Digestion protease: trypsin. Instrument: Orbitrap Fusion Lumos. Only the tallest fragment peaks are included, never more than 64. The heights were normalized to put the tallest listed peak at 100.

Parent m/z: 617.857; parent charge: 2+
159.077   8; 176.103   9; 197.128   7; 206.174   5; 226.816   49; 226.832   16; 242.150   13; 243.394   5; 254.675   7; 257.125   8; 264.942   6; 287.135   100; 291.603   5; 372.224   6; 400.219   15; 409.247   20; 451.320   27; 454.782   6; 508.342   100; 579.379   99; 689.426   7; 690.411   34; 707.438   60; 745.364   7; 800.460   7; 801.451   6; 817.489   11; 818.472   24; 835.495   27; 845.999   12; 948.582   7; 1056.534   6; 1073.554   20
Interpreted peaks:
| m/z | ion |
|---|---|
| 451.320 | y1 |
| 508.342 | y2 |
| 579.379 | y3 |
| 707.438 | y4 |
| 835.495 | y5 |
| 948.582 | y6 |
| 159.077 | b2 |
| 287.135 | b3 |
| 400.219 | b4 |
| 689.426 | y4-H2O |
| 690.411 | y4-NH3 |
| 818.472 | y5-NH3 |
| 372.224 | a4 |
| 242.150 | internal QI |
| 257.125 | internal QQ |
Interpretation: TGQIQQAGK[+304.2071] (prob. 99%)
Mods: a TMTpro tag on K9 | Matched intensity: 73% | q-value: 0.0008